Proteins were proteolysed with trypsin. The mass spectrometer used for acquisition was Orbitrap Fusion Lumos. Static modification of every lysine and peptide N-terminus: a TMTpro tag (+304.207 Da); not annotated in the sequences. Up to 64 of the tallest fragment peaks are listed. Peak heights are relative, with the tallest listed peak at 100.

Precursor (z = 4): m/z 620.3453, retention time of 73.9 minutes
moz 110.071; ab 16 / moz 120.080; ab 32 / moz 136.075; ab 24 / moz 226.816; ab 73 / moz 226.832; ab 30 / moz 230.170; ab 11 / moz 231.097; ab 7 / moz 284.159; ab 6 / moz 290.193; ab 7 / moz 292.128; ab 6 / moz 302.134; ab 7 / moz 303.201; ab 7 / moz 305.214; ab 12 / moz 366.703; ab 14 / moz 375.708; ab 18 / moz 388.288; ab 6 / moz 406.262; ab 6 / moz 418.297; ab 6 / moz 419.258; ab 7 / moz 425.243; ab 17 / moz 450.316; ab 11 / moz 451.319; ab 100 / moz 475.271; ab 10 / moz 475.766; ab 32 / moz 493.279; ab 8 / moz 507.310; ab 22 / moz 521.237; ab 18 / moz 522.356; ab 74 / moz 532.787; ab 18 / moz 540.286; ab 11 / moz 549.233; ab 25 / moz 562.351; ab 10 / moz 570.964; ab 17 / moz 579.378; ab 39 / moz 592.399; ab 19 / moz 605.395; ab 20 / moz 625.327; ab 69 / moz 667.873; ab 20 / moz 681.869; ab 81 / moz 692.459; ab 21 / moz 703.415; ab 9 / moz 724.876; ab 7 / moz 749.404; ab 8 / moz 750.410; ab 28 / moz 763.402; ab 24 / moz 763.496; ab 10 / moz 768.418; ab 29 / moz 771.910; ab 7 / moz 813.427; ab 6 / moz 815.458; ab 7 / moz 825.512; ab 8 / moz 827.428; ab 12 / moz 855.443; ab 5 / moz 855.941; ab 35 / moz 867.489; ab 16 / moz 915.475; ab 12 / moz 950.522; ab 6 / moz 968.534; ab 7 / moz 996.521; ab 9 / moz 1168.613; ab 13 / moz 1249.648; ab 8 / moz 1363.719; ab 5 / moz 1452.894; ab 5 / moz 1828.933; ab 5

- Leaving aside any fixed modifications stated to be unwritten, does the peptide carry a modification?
  Yes, modified as follows: deamidation on N6.

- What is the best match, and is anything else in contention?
  RYPLDN[Deamidated]GQLYQGFVAK
How sure: 90%
Not ruled out: none found

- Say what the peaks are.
  451.32 is y1, 522.36 is y2, 825.51 is y5, 475.27 is b5++, 532.79 is b6++, 1249.65 is b8, 625.33 is b8++, 681.87 is b9++, 763.40 is b10++, 827.43 is b11++, 855.94 is b12++, 703.42 is b3-H2O, 292.13 is int YQ, 120.08 is F immonium, 136.08 is Y immonium, 305.21 is cleaved tag

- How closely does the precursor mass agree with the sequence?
  Referenced to the computed m/z of 620.3464, the error is -1.7 ppm.

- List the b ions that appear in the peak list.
  b5, b6, b8, b9, b10, b11 and b12.

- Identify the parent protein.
  2-oxoadipate dioxygenase/decarboxylase (Bd2420, Q6MKH3), residues 239 to 254.

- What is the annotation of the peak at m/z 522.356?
  For m/z 522.356, the assignment is y2: the last 2 residues (AK), charge 1+.